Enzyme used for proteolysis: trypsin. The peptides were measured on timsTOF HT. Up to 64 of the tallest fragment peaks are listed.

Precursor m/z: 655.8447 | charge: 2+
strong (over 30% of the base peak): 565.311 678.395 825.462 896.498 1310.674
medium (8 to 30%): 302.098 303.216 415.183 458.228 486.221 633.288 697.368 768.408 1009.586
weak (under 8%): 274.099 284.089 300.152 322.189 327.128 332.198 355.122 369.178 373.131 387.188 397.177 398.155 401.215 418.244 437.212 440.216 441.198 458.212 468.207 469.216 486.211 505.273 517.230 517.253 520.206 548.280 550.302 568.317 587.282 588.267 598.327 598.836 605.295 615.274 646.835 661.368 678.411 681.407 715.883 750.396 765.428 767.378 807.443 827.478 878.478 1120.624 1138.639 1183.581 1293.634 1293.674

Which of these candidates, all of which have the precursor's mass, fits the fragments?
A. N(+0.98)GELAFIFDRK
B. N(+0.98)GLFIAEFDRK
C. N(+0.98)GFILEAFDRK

Option A: N(+0.98)GELAFIFDRK.

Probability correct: 0.99
Annotation:
303.216: y2
418.244: y3
565.311: y4
678.395: y5
825.462: y6
896.498: y7
1009.586: y8
1138.639: y9
598.327: y10^2
302.098: b3
415.183: b4
486.221: b5
633.288: b6
401.215: y3-NH3
548.280: y4-NH3
661.368: y5-NH3
807.443: y6-H2O
878.478: y7-H2O
1120.624: y9-H2O
284.089: b3-H2O
397.177: b4-H2O
398.155: b4-NH3
468.207: b5-H2O
615.274: b6-H2O
274.099: a3
387.188: a4
458.228: a5
605.295: a6
646.835: prec-H2O^2
1310.674: prec
332.198: int(LAF)